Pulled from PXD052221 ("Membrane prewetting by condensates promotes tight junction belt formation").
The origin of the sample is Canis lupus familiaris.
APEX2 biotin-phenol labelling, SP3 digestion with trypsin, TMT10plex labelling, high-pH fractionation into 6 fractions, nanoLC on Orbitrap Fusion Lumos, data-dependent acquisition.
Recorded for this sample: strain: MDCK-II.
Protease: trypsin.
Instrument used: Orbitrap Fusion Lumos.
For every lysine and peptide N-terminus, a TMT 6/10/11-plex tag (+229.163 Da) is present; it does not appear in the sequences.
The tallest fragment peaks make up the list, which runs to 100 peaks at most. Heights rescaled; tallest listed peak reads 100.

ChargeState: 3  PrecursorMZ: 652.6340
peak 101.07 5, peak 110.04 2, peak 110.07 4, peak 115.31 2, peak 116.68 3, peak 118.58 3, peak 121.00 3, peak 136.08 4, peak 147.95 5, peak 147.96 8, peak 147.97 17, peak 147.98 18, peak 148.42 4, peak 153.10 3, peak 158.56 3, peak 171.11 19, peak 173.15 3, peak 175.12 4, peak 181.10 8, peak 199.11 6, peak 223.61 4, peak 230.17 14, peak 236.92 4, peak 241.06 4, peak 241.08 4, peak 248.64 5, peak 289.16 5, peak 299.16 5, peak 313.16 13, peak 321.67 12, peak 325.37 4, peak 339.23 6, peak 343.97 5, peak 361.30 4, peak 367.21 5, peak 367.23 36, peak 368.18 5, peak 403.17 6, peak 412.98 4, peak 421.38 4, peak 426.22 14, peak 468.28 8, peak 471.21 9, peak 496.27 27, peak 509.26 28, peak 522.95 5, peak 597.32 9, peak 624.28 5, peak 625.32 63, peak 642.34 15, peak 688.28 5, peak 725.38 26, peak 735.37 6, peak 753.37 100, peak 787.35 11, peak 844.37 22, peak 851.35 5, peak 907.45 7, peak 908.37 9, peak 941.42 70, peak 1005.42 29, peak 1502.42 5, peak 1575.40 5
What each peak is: 175.12 -> y(1), 289.16 -> y(2), 426.22 -> y(3), 688.28 -> y(5), 851.35 -> y(6), 908.37 -> y(7), 1005.42 -> y(8), 367.23 -> b(1), 496.27 -> b(2), 248.64 -> b(2)^2, 625.32 -> b(3), 313.16 -> b(3)^2, 753.37 -> b(4), 509.26 -> y(4)-CH4SO, 624.28 -> y(5)-CH4SO, 787.35 -> y(6)-CH4SO, 844.37 -> y(7)-CH4SO, 941.42 -> y(8)-CH4SO, 735.37 -> b(4)-H2O, 368.18 -> b(4)-H2O^2, 339.23 -> a(1), 468.28 -> a(2), 597.32 -> a(3), 725.38 -> a(4), 171.11 -> internal PT-CO, 181.10 -> internal PT-H2O, 199.11 -> internal PT, 101.07 -> imm. Q, 110.07 -> imm. H, 136.08 -> imm. Y, 230.17 -> intact tag
Likeliest peptide: HEEQPTPGYDM(ox)HNR (high, 99%)
Mods: oxidation on M11; Formula: C79[13C]4H123N24[15N]O28S; Theoretical neutral mass: 1954.8795 Da; Bonds covered: 11 of 13; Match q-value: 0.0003; Protein: Tight junction protein 1 (TJP1, O97758); Position in protein: 1156-1169; Organism: Canis lupus